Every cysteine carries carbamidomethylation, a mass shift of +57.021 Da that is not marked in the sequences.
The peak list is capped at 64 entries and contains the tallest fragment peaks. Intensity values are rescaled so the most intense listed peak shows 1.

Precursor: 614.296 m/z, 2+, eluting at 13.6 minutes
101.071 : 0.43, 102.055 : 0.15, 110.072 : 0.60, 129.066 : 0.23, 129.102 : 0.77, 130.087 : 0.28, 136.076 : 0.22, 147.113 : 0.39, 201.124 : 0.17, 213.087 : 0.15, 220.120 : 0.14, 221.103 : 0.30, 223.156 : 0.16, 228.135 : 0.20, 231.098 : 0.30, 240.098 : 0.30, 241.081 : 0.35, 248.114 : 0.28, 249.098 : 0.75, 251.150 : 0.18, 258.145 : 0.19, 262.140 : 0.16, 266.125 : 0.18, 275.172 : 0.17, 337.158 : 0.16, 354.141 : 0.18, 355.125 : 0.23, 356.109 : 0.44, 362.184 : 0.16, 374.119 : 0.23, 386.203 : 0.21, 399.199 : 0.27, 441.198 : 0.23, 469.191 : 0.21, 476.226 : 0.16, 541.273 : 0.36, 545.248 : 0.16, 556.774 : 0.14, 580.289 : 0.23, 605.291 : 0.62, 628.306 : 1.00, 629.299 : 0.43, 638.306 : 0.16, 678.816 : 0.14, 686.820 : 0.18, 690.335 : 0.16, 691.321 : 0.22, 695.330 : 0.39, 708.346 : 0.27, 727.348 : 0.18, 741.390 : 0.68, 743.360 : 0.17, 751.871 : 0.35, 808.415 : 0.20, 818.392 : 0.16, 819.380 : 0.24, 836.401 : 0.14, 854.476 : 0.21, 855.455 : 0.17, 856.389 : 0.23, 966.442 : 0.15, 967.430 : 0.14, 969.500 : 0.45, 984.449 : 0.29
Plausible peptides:
- EQ[+0.9840]DLLSHEQK, 95%
Molecular formula: C51H82N14O21
Share of listed intensity explained: 46%
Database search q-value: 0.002
From protein: Semenogelin-1 (SEMG1, P04279)
Residues: 414-423
Organism: Homo sapiens
Precursor neutral mass: 1226.577 Da
Stretches of unproven order: E1-Q2, H7-E8
Peak annotations: 147.113 [y1 +K], 275.172 [y2 +Q], 541.273 [y4 +HE], 628.306 [y5 +S], 741.390 [y6 +L], 854.476 [y7 +L], 969.500 [y8 +D], 374.119 [b3 +EQ[+0.9840]D], 129.102 [y1-18], 130.087 [y1-17], 258.145 [y2-17], 386.203 [y3-18], 241.081 [b2-18], 356.109 [b3-18], 469.191 [b4-18], 102.055 [a1], 231.098 [a2], 605.291 [p-18^2], 354.141 [int. SHE], 101.071 [imm Q], 110.072 [imm H]

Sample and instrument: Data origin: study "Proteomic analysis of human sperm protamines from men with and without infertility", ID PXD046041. The material is from Homo sapiens. Experimental condition: material: sperm; extract: acid-extracted protamines, gel bands of protamine 1 and 2. The proteins were cleaved with trypsin. Spectra from Orbitrap Fusion Lumos.